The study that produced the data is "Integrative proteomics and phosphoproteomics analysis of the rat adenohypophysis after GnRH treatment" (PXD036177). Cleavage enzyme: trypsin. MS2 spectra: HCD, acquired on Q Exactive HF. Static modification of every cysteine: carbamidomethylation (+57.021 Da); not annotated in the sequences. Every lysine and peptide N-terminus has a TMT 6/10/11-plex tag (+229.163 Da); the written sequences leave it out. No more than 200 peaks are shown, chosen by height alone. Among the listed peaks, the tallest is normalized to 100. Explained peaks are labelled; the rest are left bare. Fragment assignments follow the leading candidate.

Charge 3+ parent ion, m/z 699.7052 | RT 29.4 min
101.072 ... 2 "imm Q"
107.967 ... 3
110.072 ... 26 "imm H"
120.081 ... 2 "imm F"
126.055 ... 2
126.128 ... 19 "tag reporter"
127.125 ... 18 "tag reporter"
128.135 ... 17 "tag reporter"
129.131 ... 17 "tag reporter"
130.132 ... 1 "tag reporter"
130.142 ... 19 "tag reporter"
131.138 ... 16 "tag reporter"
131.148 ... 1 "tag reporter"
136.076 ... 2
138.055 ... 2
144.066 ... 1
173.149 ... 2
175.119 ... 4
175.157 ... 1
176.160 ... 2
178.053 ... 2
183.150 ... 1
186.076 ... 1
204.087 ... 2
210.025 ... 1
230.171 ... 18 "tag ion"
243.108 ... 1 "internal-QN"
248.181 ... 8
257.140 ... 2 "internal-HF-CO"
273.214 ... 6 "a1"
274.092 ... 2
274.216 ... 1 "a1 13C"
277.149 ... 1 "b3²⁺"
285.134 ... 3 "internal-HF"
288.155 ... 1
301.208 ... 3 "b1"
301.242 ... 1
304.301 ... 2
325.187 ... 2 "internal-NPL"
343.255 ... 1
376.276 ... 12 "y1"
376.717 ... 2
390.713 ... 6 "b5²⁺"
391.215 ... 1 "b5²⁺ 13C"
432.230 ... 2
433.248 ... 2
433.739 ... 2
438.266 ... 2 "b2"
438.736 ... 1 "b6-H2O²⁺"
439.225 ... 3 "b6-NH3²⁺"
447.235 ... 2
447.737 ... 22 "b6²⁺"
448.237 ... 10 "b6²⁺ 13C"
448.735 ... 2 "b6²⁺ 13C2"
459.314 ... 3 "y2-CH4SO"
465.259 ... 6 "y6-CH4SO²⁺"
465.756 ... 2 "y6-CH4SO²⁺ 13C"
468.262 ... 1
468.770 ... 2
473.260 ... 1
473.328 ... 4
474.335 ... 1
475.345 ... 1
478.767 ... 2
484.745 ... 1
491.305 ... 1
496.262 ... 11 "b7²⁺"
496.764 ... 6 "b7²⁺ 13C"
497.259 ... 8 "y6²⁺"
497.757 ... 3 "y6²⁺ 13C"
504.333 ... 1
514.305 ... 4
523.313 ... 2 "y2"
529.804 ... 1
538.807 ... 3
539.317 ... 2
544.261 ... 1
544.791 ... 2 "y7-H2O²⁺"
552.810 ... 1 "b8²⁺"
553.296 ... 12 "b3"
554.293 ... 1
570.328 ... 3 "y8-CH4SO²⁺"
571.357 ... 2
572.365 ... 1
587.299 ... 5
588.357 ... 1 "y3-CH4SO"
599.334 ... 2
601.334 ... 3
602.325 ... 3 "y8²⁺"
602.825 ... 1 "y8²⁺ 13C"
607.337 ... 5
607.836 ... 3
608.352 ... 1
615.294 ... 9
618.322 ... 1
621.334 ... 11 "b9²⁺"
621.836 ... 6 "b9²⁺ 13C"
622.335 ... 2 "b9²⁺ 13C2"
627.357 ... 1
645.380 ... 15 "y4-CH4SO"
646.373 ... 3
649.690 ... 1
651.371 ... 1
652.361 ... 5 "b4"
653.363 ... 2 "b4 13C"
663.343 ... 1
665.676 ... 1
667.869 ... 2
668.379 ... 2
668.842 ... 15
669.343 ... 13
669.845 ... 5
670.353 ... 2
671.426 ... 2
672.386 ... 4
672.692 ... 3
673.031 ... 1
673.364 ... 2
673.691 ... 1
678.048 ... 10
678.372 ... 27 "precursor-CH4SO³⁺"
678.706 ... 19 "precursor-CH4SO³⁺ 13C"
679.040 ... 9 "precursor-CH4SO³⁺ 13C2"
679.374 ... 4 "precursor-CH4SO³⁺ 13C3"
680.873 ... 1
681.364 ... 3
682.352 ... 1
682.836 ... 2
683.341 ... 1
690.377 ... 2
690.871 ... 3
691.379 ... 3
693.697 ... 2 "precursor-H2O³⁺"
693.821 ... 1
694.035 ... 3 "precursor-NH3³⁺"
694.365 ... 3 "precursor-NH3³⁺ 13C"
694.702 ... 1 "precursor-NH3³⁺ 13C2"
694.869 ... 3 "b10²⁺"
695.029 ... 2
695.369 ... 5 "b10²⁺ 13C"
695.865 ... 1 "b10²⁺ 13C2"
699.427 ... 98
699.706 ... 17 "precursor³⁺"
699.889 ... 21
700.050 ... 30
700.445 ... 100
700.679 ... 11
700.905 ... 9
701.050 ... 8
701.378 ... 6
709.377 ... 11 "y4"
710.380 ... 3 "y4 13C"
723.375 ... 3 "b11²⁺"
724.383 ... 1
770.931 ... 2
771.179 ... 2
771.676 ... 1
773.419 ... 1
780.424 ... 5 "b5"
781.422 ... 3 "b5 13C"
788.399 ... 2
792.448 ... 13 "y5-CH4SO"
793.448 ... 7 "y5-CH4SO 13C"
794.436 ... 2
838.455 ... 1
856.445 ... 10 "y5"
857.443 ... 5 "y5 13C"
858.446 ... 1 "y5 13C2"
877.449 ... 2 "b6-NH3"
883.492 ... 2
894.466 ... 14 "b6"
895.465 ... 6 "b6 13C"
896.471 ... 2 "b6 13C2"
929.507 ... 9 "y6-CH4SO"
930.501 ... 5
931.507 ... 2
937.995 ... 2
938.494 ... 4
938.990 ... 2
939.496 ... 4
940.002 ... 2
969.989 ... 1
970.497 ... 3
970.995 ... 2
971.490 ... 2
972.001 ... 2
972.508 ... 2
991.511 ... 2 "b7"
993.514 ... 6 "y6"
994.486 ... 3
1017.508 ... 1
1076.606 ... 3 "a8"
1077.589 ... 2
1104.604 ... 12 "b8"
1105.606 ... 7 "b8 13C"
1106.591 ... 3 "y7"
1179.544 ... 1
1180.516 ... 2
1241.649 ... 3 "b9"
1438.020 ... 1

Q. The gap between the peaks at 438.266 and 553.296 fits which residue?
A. With a residue mass of 115.027, aspartate (D) matches the gap of 115.030.

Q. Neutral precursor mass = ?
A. In daltons, 2096.094, from (m/z − 1.00728) × 3.

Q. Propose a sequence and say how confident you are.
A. AHDVQNPLHFGEM(ox)K 0.99

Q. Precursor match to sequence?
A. Calc. m/z 699.7032, error +2.8 ppm.

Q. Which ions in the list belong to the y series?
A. y1, y2, y4, y5, y6, y7 and y8.